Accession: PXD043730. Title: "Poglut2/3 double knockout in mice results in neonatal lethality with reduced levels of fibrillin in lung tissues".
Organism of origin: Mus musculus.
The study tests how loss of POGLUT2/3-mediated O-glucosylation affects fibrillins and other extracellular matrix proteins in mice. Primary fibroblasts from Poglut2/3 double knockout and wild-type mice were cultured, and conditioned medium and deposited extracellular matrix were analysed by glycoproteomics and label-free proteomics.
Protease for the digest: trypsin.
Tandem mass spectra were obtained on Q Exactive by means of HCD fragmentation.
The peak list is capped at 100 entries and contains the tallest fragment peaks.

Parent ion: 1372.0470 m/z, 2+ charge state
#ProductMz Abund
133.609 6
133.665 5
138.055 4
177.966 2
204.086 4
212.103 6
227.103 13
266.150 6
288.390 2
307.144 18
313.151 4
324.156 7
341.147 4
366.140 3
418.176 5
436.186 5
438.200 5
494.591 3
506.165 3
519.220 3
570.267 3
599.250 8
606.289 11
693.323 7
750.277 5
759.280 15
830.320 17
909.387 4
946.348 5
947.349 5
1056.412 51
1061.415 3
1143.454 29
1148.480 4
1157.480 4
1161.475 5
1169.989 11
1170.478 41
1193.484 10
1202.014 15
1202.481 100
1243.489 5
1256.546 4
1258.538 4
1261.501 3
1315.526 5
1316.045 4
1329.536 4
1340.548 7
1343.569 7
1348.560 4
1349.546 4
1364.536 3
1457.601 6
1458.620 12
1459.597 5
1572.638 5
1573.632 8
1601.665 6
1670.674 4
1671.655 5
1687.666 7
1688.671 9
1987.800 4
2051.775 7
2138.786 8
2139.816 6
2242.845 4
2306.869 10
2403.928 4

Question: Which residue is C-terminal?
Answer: Lysine (K)

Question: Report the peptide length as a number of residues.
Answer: 25 residues.

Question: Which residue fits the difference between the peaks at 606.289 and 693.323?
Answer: The gap equals 87.034 and corresponds to serine (S), which has a residue mass of 87.032.

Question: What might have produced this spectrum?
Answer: GGPEPPASSEM[Oxidation]DDNSLSPEAC[Carbamidomethyl]YEC[Carbamidomethyl]K (confidence 99%)

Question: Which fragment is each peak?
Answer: 1143.454 (y9) | 307.144 (y2) | 830.320 (y6) | 759.280 (y5) | 606.289 (b7) | 1688.671 (b17 iso1) | 599.250 (y4) | 1573.632 (y13 iso1) | 1343.569 (y11) | 324.156 (int(PEP)) | 1687.666 (b17) | 693.323 (b8) | 212.103 (b3) | 266.150 (int(PPA)) | 1457.601 (y12) | 418.176 (y3-H2O) | 1572.638 (y13) | 438.200 (b5) | 750.277 (int(PEAC[Carbamidomethyl]YE)) | 436.186 (y3) | 1256.546 (y10) | 1670.674 (b17-NH3) | 909.387 (b10) | 313.151 (a4) | 341.147 (b4)

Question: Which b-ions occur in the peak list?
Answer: b3, b4, b5, b7, b8, b10 and b17.

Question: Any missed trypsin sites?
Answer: No site was missed.

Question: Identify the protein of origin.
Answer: Fibrillin-1 (Fbn1, Q61554), residues 2697 to 2721.